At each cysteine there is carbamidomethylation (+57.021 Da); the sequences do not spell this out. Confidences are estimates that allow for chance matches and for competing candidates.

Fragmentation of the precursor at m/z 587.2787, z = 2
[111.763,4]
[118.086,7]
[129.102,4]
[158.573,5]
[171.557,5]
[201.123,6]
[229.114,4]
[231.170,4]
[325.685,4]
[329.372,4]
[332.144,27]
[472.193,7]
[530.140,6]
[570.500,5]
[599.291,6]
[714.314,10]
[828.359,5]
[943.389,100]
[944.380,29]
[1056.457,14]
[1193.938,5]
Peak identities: 118.086: y_1 +V | 231.170: y_2 +L | 599.291: b_5 | 714.314: b_6 +D | 828.359: b_8 +GG | 943.389: b_9 +D | 472.193: b_9 2+ | 1056.457: b_10 +L
Top hit: ARNEQDGGDLV 0.99
Mods: none
Molecular formula: C46H76N16O20
Precursor mass error: +0.6 ppm
Explained intensity: 59%
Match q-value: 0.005
From protein: Pyruvate dehydrogenase E1 component (aceE, P0AFG9)
Residues: 128-138

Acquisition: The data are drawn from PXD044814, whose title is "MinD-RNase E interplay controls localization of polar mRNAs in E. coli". organism=Escherichia coli. Conditions of this sample: strain: chi1488 (minicell-producing); material: minicells (cell poles); extract: anti-GFP pull-down of MS2-GFP-bound RNA, on-bead tryptic digest. Cleavage enzyme: trypsin. Acquisition instrument: Q Exactive Plus. Where isotope peaks gave a fragment's charge, it was converted to its singly charged m/z.